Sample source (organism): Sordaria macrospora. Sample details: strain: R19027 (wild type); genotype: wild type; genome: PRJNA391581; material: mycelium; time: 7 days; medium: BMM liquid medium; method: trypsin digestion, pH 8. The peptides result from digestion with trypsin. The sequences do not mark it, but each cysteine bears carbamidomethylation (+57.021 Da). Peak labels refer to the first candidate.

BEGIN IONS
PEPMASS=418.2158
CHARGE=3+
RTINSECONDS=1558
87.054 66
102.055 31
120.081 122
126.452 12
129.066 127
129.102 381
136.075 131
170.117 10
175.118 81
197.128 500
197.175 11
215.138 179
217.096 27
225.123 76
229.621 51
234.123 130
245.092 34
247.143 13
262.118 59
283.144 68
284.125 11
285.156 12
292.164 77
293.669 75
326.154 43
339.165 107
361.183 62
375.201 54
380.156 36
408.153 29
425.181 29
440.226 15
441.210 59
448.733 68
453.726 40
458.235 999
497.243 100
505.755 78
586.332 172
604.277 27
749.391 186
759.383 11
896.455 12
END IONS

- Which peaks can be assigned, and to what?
  175.118 y1 +R; 361.183 y3 +GE; 458.235 y4 +P; 229.621 y4^2+; 586.332 y5 +K; 293.669 y5^2+; 749.391 y6 +Y; 375.201 y6^2+; 896.455 y7 +F; 448.733 y7^2+; 505.755 y8^2+ +N; 440.226 y4-H2O; 441.210 y4-NH3; 285.156 y5-NH3^2+; 497.243 y8-NH3^2+; 225.123 b2-H2O; 339.165 b3-H2O; 102.055 a1; 215.138 a2; 234.123 internal NF-CO; 262.118 internal NF; 284.125 internal PGE; 292.164 internal YK; 425.181 internal NFY; 87.054 immonium N; 120.081 immonium F; 136.075 immonium Y

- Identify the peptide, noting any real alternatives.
  EINFYKPGER
ID confidence: 0.99

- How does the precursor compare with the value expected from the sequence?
  A theoretical m/z of 418.2155 puts the error at +0.6 ppm.

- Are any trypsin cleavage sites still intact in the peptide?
  None.

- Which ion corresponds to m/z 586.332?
  That peak, m/z 586.332, is y5: the last 5 residues (KPGER), charge 1+.

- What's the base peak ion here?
  m/z 458.235 corresponds to y4, i.e. the last 4 residues (PGER), charge 1+.